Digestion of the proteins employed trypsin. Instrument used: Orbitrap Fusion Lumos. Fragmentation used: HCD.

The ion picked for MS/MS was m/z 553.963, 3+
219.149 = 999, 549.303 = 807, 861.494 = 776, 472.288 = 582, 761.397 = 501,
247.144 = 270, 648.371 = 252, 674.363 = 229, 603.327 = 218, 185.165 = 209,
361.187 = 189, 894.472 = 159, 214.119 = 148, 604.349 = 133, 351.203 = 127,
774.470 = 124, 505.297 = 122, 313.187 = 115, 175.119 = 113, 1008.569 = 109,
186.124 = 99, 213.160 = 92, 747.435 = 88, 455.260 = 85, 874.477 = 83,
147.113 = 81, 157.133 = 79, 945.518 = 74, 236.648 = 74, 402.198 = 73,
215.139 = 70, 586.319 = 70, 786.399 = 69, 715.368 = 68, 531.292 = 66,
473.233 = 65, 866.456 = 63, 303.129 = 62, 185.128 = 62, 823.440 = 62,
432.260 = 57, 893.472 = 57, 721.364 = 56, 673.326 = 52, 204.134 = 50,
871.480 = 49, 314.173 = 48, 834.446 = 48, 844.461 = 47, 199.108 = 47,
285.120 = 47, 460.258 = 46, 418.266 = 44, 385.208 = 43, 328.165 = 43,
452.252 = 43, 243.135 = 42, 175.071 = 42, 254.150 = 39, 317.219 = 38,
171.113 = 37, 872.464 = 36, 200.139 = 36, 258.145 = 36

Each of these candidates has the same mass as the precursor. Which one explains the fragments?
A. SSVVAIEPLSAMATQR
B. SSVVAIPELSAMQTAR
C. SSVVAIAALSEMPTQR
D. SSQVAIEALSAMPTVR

Choose D, SSQVAIEALSAMPTVR. The b and y ion matches total 2 for A, 2 for B, 2 for C and 15 for D.

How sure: high
Assigned peaks: 472.29 [y4] | 761.40 [y7] | 674.36 [y6] | 603.33 [y5] | 175.12 [y1] | 455.26 [y4-17] | 874.48 [y8] | 945.52 [y9] | 236.65 [y4^2] | 402.20 [b4] | 586.32 [b6] | 786.40 [b8] | 715.37 [b7] | 473.23 [b5] | 303.13 [b3] | 314.17 [internal-AIE] | 285.12 [b3-18] | 385.21 [internal-AIEA] | 175.07 [b2]